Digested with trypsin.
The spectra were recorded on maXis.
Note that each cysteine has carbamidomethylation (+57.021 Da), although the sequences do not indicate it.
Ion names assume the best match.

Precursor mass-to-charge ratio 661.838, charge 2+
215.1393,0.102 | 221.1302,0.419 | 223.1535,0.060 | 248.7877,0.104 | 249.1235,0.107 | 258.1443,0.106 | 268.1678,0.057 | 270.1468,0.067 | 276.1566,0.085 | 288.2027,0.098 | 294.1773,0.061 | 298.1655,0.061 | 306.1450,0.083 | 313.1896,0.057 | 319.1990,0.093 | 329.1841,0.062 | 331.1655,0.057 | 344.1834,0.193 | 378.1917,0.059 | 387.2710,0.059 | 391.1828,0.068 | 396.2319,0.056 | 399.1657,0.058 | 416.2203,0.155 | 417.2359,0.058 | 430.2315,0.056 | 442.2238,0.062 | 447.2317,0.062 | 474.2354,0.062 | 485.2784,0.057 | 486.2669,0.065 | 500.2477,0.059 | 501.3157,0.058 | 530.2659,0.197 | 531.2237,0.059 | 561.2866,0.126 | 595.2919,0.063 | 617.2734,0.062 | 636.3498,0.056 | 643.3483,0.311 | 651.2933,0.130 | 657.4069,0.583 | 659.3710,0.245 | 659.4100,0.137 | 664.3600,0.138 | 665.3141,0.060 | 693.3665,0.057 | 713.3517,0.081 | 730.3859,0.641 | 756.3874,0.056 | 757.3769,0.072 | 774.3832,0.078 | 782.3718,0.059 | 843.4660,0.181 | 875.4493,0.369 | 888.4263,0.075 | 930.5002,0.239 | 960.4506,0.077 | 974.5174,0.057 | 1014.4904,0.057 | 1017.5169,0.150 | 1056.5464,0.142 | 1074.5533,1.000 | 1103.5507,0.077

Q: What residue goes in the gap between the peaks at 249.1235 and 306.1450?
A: The interval measures 57.0215 and matches glycine (G), residue mass 57.0215.

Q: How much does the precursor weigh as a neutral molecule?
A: A neutral mass of 1321.661 Da follows from (m/z − 1.00728) × 2.

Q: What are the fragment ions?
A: 221.1302 = a2; 249.1235 = b2; 306.1450 = b3; 416.2203 = y4; 530.2659 = y5; 643.3483 = y6; 713.3517 = y7-NH3; 730.3859 = y7; 843.4660 = y8; 930.5002 = y9; 1017.5169 = y10; 1056.5464 = y11-H2O; 1074.5533 = y11

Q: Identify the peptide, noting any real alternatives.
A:
- TFGSSLSLNSGPR (99%)

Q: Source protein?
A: leucine--tRNA ligase (AT9943_LOCUS3502, A0A7G2E046), residues 261 to 273 (other genes whose proteins hold it: 5).

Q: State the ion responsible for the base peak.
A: The m/z 1074.5533 peak is y11, meaning the last 11 residues (GSSLSLNSGPR), charge 1+.

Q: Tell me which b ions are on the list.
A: b2 and b3.